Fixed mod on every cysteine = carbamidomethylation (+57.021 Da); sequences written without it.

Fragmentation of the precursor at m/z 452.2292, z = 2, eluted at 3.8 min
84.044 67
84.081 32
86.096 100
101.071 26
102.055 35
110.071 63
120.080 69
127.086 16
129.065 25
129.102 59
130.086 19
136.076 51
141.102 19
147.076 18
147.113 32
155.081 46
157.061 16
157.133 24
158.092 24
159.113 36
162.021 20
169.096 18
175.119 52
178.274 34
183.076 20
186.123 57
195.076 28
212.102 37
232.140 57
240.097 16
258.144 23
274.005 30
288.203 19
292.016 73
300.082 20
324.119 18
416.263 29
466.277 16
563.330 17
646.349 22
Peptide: QETEALGR
Confidence: very high, 98%
Chemical formula: C36H62N12O15; Precursor mass error: -2.1 ppm; Intensity explained: 31%; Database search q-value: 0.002; Protein: Nucleobindin-1 (NUCB1, Q02818); Observed mass: 902.444 Da; Cleavage: one end was not made by the enzyme; Residues whose order the peaks leave open: Q1-E2, T3-E4, A5-L6
Interpreted peaks: 84.044 is imm E-H2O, 86.096 is imm L/I, 101.071 is a1, 102.055 is imm E, 158.092 is y1-NH3, 175.119 is y1, 232.140 is y2, 240.097 is b2-H2O, 416.263 is y4, 646.349 is y6

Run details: Taxonomy: Homo sapiens. Conditioned media from leader and follower cultures; label-free LC-MS/MS proteomics on Orbitrap Fusion Lumos, searched against human UniProtKB/Swiss-Prot. Sample details: material: conditioned medium; strain: follower subpopulation. enzyme=trypsin. MS instrument: Thermo Orbitrap Fusion Lumos Tribrid | fragmentation: HCD.